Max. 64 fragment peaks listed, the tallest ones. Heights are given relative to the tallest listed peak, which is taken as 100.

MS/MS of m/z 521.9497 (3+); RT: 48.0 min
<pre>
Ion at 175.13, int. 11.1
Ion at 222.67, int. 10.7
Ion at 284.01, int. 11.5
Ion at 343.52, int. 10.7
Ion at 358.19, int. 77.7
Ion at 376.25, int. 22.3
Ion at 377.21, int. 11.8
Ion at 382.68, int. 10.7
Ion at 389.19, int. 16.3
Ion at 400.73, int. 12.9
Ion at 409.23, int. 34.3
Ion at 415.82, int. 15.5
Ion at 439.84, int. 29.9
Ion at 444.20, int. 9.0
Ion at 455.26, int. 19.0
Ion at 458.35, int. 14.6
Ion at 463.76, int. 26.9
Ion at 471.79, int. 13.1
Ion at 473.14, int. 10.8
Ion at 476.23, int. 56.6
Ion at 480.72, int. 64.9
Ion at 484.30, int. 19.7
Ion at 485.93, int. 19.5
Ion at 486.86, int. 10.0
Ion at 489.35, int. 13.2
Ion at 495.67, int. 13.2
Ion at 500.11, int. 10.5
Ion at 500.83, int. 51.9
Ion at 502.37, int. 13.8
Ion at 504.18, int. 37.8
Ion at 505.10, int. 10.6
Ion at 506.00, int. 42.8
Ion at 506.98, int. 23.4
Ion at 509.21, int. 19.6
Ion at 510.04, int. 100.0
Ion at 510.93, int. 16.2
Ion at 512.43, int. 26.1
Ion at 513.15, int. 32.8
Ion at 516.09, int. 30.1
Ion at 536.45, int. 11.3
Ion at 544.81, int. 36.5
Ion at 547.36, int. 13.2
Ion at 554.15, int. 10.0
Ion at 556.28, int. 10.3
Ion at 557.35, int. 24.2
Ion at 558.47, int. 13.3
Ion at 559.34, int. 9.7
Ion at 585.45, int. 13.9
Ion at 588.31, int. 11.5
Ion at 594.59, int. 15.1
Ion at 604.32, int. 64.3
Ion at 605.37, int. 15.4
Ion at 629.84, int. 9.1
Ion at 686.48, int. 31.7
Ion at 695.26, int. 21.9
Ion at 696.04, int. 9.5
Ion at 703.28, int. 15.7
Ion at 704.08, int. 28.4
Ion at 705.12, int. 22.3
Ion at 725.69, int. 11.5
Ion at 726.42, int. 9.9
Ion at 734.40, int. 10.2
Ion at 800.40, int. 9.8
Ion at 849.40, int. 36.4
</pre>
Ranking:
#1 [+229.1629]-TLIQ[+0.9840]NC[+57.0215]GASTIR	0.85
#2 [+229.1629]-TLIQN[+0.9840]C[+57.0215]GASTIR	0.10
PTMs: a TMT 6/10/11-plex tag on the N-terminus, deamidation on Q4 and carbamidomethylation on C6
Chemical formula: C62[13C]4H115N18[15N]O22S
Monoisotopic mass: 1562.8289 Da
Mass error: -1.1 ppm
Share of listed intensity explained: 36%
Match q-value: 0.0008
Order taken from the database: T1-L2, T10-I11
Assignments for the first candidate: {"175.13": "y1", "389.19": "y3", "476.23": "y4", "547.36": "y5", "604.32": "y6", "382.68": "y7 2+", "439.84": "y8 2+", "504.18": "y9 2+", "444.20": "b2", "557.35": "b3", "686.48": "b4", "800.40": "b5", "480.72": "b6 2+", "509.21": "b7 2+", "544.81": "b8 2+", "588.31": "b9 2+", "695.26": "b11 2+", "516.09": "parent-H2O 3+", "605.37": "y6 isotope"}

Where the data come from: The sample comes from Homo sapiens. Recorded for this sample: run type: fraction series; strain: Jurkat; material: cells; health: T-cell acute lymphoblastic leukemia cell line; time: 4 hours; tmt channels: vehicle (DMSO) x3, ALV1 1 µM, ALV2 1 µM; fraction: 6. Protease used: trypsin. The mass spectrometer used was Orbitrap Fusion Lumos, with CID as the fragmentation method. Fragment masses are of low resolution, good to about 0.5 m/z.